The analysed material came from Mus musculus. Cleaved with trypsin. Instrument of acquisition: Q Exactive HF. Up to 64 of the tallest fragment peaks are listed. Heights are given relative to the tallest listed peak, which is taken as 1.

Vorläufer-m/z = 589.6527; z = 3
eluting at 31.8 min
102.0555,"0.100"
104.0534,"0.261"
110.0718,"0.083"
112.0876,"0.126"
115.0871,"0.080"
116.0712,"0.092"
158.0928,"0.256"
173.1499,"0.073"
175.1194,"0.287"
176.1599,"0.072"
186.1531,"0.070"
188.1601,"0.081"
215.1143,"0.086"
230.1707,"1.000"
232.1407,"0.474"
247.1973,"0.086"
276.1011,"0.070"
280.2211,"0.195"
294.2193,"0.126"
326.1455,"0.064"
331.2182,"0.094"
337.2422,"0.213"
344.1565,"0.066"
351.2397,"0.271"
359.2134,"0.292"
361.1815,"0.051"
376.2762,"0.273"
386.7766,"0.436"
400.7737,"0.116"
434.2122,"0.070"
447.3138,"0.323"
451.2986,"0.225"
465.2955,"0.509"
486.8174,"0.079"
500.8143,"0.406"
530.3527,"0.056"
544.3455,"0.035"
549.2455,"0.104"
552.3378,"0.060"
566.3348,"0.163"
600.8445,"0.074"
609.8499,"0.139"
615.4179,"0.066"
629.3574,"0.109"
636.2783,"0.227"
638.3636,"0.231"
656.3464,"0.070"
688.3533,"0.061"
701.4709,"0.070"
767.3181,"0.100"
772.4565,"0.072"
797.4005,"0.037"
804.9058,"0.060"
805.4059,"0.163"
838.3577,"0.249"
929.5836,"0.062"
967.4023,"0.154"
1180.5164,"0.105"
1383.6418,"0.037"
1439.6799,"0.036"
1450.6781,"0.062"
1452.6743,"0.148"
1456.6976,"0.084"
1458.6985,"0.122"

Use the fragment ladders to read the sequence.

The precursor, m/z 589.6527 with charge state 3+, has neutral mass 1765.936 Da.

y ladder from the C-terminus, baseline water + proton = 19.018:
y1 175.1194: +156.1016 = R
y2 232.1407: +57.0213 = G
y3 361.1815: +129.0408 = E
y5 549.2455: +188.0640 = a gap that fits G + M, or S + T (order open)
y6 636.2783: +87.0328 = S
y7 767.3181: +131.0398 = M
y8 838.3577: +71.0396 = A
y9 967.4023: +129.0446 = E
y11 1180.5164: +213.1141 = a gap that fits G + R, or N + V (order open)
Mass difference, last y ion to MH+: 586.43 = K(+229.16) with the terminal +229.16

b fragments, read from the N-terminus, starting with one proton (1.007):
b2 701.4709: +700.4636 = a gap that fits K(+229.16) + N, after taking off the terminal +229.16 (order open)
b4 929.5836: +228.1127 = a gap that fits D + L/I, or E + V, or M + P (order open)

From b 701.4709, y 1180.5164 and the neutral mass: 114.04 = N
From b 701.4709, y 967.4023 and the neutral mass: 99.08 = V

These singly charged ions give only part of the sequence: [TMT6plex]-K[TMT6plex]NVEAMS<gap 188.0640>EGR.

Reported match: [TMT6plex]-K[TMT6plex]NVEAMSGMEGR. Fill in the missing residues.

188.0640: GM, 188.062 by calculation
Total: 1765.922 Da calculated, 1765.936 Da from the precursor.

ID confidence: 0.99
What each peak is: Imm-E = 102.0555 | Imm-M = 104.0534 | Imm-R-NH3 = 112.0876 | y1-NH3 = 158.0928 | y1 = 175.1194 | y2-NH3 = 215.1143 | cleaved tag = 230.1707 | y2 = 232.1407 | MSG internal = 276.1011 | b1++ = 294.2193 | y3-NH3 = 344.1565 | b2++ = 351.2397 | y3 = 361.1815 | b3++ = 400.7737 | b4++ = 465.2955 | b5++ = 500.8143 | y5 = 549.2455 | b6++ = 566.3348 | b7-H2O++ = 600.8445 | b7++ = 609.8499 | b8-H2O++ = 629.3574 | y6 = 636.2783 | b8++ = 638.3636 | b2 = 701.4709 | y7 = 767.3181 | y8 = 838.3577 | b4 = 929.5836 | y9 = 967.4023 | y11 = 1180.5164